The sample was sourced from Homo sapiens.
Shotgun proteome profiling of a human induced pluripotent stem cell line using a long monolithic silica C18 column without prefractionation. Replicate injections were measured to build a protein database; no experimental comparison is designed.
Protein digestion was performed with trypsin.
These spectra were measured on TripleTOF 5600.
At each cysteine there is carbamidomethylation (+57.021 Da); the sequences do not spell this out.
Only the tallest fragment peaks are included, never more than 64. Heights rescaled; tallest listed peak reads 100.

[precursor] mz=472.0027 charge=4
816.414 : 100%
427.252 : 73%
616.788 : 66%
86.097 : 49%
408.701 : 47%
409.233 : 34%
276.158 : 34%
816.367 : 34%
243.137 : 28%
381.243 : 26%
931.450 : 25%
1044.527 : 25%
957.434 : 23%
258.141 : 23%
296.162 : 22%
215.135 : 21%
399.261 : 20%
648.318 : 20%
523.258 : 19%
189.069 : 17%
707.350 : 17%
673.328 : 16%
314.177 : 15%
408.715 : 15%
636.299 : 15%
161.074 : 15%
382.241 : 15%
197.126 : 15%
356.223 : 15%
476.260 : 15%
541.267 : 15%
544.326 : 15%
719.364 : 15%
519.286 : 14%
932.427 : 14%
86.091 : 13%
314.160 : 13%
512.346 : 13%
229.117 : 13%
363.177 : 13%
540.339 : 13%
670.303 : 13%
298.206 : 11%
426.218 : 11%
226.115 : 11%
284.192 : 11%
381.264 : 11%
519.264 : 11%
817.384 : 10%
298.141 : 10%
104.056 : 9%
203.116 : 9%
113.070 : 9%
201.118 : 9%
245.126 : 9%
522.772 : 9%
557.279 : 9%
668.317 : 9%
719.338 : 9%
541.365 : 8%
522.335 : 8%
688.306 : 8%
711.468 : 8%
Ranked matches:
  ELAILLGMLDPAEKDEK	almost certain, 99%
Modified residues: none
Elemental formula: C83H141N19O28S
Error: -5.1 ppm
Explained intensity: 56%
Cleavages seen: 12 of 16
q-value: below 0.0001
Source protein: Peroxiredoxin-6 (PRDX6, P30041)
Measured neutral mass: 1883.982 Da
What each peak is: y7 = 816.414; b4 = 427.252; y11++ = 616.788; imm L/I = 86.097; y2 = 276.158; b2 = 243.137; y8 = 931.450; y9 = 1044.527; y2-H2O = 258.141; b3-H2O = 296.162; a2 = 215.135; a4 = 399.261; y5 = 648.318; int(GM) = 189.069; y12++ = 673.328; b3 = 314.177; y7++ = 408.715; int(GM-CO) = 161.074; int(PAEKD) = 541.267; y6 = 719.364; y4 = 519.286; a5 = 512.346; b5 = 540.339; int(PAE) = 298.141; imm M = 104.056; y9++ = 522.772; b5-H2O = 522.335